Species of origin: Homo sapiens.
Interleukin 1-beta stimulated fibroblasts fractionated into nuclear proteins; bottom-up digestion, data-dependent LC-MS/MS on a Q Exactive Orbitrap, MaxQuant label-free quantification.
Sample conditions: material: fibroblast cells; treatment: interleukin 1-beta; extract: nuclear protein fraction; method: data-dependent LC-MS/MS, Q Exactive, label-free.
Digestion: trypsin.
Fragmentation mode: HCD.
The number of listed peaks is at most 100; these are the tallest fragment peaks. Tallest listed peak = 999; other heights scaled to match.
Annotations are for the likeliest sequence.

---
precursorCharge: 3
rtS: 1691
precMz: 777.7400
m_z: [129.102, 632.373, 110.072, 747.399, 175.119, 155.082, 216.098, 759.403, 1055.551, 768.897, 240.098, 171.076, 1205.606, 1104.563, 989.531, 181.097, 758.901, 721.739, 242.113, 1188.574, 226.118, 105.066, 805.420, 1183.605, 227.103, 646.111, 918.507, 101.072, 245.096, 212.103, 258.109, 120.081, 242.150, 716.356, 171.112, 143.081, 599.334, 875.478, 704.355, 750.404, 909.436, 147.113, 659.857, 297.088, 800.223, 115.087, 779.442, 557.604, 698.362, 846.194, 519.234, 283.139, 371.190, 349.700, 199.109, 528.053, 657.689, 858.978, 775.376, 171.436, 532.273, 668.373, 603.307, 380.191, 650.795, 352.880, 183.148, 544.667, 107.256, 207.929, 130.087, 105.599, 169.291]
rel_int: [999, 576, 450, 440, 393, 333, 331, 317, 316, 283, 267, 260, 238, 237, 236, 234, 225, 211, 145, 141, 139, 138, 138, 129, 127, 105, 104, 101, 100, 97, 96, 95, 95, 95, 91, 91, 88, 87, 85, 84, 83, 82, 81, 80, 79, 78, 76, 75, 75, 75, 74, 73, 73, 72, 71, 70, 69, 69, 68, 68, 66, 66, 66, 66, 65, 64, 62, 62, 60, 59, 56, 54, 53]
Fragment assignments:
175.119: y1 +R
632.373: y6
747.399: y7 +D
875.478: y8 +K
989.531: y9 +N
1104.563: y10 +D
1205.606: y11 +T
603.307: y11²⁺
659.857: y12²⁺ +I
758.901: y14²⁺ +PT
245.096: b2 +M(ox)P
1188.574: y11-NH3
181.097: b2-CH4SO
242.113: internal PSG
101.072: imm. Q
759.403: y14²⁺ isotope
Best hit: M(ox)PSGKVAQPTITDNKDGTVTVR - fairly confident
Molecular formula: C97H167N29O35S
Explained intensity: 33%
Backbone bonds with an ion: 10 of 21
Observed mass: 2330.198 Da
Order taken from the database: M1-P2, S3-Q8, P9-T10, G17-V21